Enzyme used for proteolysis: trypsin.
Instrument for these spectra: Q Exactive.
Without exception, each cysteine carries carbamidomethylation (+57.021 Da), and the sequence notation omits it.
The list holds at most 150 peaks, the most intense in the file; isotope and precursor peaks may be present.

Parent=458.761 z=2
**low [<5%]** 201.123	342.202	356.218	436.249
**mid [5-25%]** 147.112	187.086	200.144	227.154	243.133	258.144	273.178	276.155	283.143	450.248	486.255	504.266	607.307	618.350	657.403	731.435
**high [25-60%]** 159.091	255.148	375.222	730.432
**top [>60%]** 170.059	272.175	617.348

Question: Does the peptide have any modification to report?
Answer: No, there is none to report.

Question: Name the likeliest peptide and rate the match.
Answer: WILEVEK - very strong

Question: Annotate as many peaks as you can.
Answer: 147.112 (y(1)), 276.155 (y(2)), 375.222 (y(3)), 504.266 (y(4)), 617.348 (y(5)), 730.432 (y(6)), 258.144 (y(2)-H2O), 486.255 (y(4)-H2O), 272.175 (a(2)), 450.248 (p-NH3^2), 243.133 (int(LE)), 342.202 (int(LEV)), 356.218 (int(ILE)), 159.091 (immonium W), 273.178 (a(2) M+1), 618.350 (y(5) M+1), 731.435 (y(6) M+1)

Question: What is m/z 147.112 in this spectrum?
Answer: The ion y(1) accounts for m/z 147.112: the last residue (K), charge 1+.

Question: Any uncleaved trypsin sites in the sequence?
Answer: None were missed.